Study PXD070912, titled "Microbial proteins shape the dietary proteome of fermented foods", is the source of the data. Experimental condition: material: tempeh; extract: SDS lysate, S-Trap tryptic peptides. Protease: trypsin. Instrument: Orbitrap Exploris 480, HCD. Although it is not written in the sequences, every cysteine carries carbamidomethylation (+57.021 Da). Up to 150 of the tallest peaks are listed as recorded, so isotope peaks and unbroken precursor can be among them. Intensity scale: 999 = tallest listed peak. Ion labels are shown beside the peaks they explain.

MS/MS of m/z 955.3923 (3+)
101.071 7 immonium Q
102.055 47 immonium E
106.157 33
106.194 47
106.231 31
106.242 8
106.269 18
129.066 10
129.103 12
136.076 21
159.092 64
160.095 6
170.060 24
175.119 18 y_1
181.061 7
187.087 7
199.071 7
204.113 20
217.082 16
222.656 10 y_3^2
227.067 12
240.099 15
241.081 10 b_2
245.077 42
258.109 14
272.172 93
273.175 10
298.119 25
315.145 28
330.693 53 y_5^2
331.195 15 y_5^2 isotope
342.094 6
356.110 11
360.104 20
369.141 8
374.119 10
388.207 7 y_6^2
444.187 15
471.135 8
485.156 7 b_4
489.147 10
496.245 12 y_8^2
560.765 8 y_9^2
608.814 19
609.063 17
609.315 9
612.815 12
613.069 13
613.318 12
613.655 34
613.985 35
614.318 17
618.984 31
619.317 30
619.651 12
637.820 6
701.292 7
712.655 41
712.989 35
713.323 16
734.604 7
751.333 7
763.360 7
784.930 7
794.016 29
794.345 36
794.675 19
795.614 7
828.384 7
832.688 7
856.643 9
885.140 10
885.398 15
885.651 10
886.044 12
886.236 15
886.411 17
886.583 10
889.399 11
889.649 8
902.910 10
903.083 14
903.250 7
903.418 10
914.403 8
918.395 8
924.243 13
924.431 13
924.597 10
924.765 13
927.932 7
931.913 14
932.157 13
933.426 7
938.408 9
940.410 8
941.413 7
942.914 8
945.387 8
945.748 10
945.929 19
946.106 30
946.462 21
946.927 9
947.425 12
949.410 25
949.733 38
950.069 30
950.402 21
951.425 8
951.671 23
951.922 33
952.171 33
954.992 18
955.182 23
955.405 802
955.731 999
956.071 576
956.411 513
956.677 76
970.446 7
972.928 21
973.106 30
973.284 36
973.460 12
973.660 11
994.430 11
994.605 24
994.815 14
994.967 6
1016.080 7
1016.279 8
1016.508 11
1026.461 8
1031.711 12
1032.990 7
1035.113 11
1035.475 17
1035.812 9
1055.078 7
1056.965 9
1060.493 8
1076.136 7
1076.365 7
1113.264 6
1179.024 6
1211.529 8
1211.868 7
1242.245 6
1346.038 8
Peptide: [-17.0265]-QEEDEDEEQQRESEESEDSELRR
How sure: 90%
Elemental formula: C110H170N34O56 | Theoretical neutral mass: 2863.1500 Da | Bonds covered: 8 of 22 | Observed mass: 2863.155 Da | Order not shown by the fragments: Q1-E2, E3-D4, E5-E14, S16-E17, S19-E20, L21-R22